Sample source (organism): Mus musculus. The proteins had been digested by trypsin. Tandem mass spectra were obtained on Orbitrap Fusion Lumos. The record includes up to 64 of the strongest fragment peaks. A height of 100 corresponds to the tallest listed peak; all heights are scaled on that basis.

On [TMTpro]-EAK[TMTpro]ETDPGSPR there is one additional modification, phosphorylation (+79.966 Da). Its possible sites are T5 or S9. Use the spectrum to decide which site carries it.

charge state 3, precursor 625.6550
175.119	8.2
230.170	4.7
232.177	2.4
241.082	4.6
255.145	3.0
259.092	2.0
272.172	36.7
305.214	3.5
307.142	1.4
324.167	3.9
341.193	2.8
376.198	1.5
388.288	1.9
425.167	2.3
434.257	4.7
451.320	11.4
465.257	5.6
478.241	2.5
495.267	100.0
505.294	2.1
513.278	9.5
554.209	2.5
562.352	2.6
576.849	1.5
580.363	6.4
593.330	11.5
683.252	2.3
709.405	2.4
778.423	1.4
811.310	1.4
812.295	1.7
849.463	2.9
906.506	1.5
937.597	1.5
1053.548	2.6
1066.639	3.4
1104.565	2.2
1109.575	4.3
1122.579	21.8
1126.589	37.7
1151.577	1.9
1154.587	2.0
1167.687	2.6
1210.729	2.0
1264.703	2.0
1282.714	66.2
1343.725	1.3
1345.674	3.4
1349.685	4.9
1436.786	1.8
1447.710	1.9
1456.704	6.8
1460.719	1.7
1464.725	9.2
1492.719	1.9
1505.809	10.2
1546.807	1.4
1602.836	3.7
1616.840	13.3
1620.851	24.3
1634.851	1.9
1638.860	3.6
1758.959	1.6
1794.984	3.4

Modified at S9: [TMTpro]-EAK[TMTpro]ETDPGS[Phospho]PR. Supporting ion data: b5 at 1167.687, b6 at 1282.714 and b8 at 1436.786. Fit: S9, not T5.

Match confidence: high
Annotated peaks: 495.27 (y5-H3PO4), 1282.71 (b6), 272.17 (y2), 1505.81 (b9-H3PO4), 175.12 (y1), 434.26 (b1), 305.21 (tag ion), 1066.64 (b4), 255.15 (y2-NH3), 341.19 (y3-H3PO4), 562.35 (int. K[TMTpro]E), 1167.69 (b5), 505.29 (b2), 1264.70 (b6-H2O), 1436.79 (b8), 937.60 (b3), 778.42 (int. K[TMTpro]ETD), 1343.73 (y10-H3PO4)